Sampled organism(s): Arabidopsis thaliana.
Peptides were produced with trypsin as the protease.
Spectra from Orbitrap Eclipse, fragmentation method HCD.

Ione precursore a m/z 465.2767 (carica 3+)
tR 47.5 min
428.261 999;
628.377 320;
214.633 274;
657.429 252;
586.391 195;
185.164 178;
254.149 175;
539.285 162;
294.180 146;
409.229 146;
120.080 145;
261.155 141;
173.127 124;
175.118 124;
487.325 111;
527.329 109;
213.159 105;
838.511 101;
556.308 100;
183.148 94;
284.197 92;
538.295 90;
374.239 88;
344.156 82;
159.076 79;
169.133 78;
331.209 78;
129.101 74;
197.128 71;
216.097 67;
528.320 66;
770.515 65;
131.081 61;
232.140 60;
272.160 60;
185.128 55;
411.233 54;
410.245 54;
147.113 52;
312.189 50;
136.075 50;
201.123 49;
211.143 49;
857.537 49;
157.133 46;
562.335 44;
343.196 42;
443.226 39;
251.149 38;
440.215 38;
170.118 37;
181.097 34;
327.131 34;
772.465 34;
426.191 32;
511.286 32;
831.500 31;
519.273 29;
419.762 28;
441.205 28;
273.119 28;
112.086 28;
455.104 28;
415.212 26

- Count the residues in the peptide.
  Residues: 14.

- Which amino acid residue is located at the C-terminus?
  Residue: arginine (R).

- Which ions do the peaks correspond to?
  175.12 (y1 +R); 232.14 (y2 +G); 331.21 (y3 +V); 428.26 (y4 +P); 214.63 (y4(2+)); 527.33 (y5 +V); 628.38 (y6 +T); 838.51 (y8 +PI); 419.76 (y8(2+)); 213.16 (b2 +VL); 556.31 (b6); 411.23 (y4-17); 538.30 (b6-18); 539.29 (b6-17); 185.16 (a2); 131.08 (internal TG-28); 159.08 (internal TG); 169.13 (internal VP-28); 173.13 (internal TV-28); 183.15 (internal PI-28); 197.13 (internal VP); 201.12 (internal TV); 211.14 (internal PI); 216.10 (internal NT); 254.15 (internal PVG); 273.12 (internal NTG); 294.18 (internal PIT-18); 312.19 (internal PIT); 344.16 (internal NTGA); 112.09 (Imm-R-17)

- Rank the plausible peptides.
  VLNTGAPITVPVGR (confidence 0.99)

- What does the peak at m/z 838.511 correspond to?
  You are looking at y8 at m/z 838.511, which corresponds to the last 8 residues (PITVPVGR), charge 1+.

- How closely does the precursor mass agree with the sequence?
  Computed m/z 465.2769, giving -0.4 ppm error.

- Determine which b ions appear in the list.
  b2 and b6.